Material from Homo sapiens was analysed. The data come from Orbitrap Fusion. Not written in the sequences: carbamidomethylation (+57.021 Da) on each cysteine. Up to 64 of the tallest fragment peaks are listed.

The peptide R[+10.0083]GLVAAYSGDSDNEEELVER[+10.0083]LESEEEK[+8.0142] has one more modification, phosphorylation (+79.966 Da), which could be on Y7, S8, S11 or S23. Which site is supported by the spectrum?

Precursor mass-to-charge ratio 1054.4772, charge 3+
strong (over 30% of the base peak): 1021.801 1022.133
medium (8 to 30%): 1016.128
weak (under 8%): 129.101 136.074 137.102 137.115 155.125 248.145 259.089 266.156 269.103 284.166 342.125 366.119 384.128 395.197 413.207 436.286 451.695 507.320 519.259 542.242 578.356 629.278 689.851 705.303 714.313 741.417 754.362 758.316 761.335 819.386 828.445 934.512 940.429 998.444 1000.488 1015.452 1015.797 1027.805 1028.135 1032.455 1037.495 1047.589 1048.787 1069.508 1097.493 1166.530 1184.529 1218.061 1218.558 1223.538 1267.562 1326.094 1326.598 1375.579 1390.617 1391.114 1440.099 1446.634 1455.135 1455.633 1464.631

S11 bears the modification, and the peptide is R[+10.0083]GLVAAYSGDS[+79.9663]DNEEELVER[+10.0083]LESEEEK[+8.0142]. Modification at S11 explains b8 at 828.445 and b10 at 1000.488; modification at S8 does not. Checked against b7 at 741.417, b8 at 828.445 and b10 at 1000.488: S11 fits, no fit for Y7. Judged by y5 at 629.278, y15(2+) at 940.429 and y9 at 1166.530, the fit is to S11 and not to S23.

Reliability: 99%
Peak assignments: 1022.133 (precursor-H3PO4(3+) isotope), 1021.801 (precursor-H3PO4(3+)), 284.166 (y2), 266.156 (y2-H2O), 1391.114 (b25-H3PO4(2+) isotope), 137.115 (y1-H2O), 155.125 (y1), 1048.787 (precursor-NH3(3+)), 741.417 (b7), 1455.633 (b26-H3PO4(2+) isotope), 1218.558 (b22-H3PO4(2+) isotope), 1000.488 (b10), 629.278 (y5), 940.429 (y15(2+)), 578.356 (b6), 1326.598 (b24-H3PO4(2+) isotope), 395.197 (y3-H2O), 1166.530 (y9), 1184.529 (b12-H3PO4), 507.320 (b5), 436.286 (b4), 1390.617 (b25-H3PO4(2+)), 828.445 (b8), 1218.061 (b22-H3PO4(2+)), 413.207 (y3), 136.074 (imm(Y)), 754.362 (y12(2+)), 519.259 (y8(2+)), 1455.135 (b26-H3PO4(2+)), 689.851 (y11(2+)), 1032.455 (y17-H3PO4(2+)), 1326.094 (b24-H3PO4(2+)), 1037.495 (y8), 1069.508 (b11-H3PO4), 758.316 (y6), 714.313 (b14-H3PO4(2+)), 259.089 (int EE), 542.242 (y4)